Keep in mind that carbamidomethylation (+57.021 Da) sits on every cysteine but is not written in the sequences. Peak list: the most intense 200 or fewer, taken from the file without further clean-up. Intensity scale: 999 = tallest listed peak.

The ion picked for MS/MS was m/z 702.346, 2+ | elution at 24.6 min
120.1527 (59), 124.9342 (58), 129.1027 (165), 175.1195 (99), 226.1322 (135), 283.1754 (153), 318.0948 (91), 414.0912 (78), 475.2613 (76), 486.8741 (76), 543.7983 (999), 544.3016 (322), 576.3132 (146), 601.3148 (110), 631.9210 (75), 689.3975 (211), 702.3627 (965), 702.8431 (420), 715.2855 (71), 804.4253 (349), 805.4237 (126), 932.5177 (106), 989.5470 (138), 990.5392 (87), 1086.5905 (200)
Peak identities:
ion	m/z
y1	175.12
internal PGK	283.18
b3	318.09
y4	475.26
y10^2+	543.80
y10^2+ M+1	544.30
y5	576.31
y11^2+	601.31
y6	689.40
b7	715.29
y7	804.43
y7 M+1	805.42
y8	932.52
y9	989.55
y10	1086.59
Potential peptides:
1. SDDPGKDLTSVNR - 0.99
Mods: none | Chemical formula: C56H94N18O24 | Intensity explained: 60% | Cleavages seen: 9 of 12 | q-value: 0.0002 | Protein: Spectrin beta chain, erythrocytic (SPTB, P11277) | Measured neutral mass: 1402.677 Da | Order not shown by the fragments: S1-D2, S10-N12

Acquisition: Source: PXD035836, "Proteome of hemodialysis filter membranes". Taxon: Homo sapiens. Sample conditions: material: hemodialysis membrane eluate; clinical group: end stage renal disease; treatment: hemodialysis; extract: chaotropic buffer elution; time: day 9; method: Orbitrap Exploris 480 with FAIMS. Peptides were generated by digestion with trypsin. Fragmentation: HCD.